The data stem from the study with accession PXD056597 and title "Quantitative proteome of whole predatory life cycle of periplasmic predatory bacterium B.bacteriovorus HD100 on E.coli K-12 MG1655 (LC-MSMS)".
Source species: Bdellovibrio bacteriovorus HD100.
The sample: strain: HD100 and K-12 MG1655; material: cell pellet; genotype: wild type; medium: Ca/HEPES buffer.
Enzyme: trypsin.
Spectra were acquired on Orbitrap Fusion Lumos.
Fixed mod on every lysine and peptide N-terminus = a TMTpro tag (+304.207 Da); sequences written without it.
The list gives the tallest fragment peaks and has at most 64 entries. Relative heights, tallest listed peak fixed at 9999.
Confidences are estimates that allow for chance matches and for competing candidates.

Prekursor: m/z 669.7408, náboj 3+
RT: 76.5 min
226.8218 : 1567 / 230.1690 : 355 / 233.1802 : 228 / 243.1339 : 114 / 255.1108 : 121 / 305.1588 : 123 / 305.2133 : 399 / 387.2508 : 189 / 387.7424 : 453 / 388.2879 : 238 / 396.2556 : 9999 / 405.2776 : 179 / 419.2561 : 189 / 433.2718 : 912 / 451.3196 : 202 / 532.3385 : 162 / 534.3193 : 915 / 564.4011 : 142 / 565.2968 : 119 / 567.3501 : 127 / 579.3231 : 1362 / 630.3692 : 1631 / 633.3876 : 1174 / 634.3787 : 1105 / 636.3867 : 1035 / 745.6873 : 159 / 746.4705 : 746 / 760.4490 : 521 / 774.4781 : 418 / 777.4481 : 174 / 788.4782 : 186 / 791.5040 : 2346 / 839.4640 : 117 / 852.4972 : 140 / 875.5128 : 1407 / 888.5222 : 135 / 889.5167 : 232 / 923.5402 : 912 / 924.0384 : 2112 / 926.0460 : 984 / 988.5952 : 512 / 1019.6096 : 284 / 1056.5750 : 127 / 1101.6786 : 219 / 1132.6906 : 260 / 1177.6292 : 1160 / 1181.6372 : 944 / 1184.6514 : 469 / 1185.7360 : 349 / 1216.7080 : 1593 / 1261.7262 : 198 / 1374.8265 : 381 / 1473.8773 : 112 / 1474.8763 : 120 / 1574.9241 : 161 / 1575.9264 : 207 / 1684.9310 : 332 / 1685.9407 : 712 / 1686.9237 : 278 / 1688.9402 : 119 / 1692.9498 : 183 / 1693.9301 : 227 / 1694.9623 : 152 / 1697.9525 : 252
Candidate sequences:
1. QTVLEIIDPSKR (99%)
Elemental formula: C77[13C]14H157N19[15N]4O26
Calculated monoisotopic mass: 2006.2021 Da
Intensity explained: 54%
Bond coverage: 8 of 11
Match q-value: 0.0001
Protein match: Lon protease (lon, Q6MH16)
Taxon: Bdellovibrio bacteriovorus
Residues whose order the peaks leave open: P9-R12
Fragment matches: 243.1339 is int(LE), 305.2133 is whole tag, 387.2508 is y(4)-H2O++, 387.7424 is y(4)-NH3++, 396.2556 is y(4)++, 405.2776 is a(1), 433.2718 is b(1), 534.3193 is b(2), 633.3876 is b(3), 746.4705 is b(4), 774.4781 is y(4)-NH3, 791.5040 is y(4), 875.5128 is b(5), 888.5222 is y(5)-H2O, 988.5952 is b(6), 1019.6096 is y(6), 1101.6786 is b(7), 1132.6906 is y(7), 1216.7080 is b(8), 1374.8265 is y(9), 1574.9241 is y(11), 1575.9264 is y(11) isotope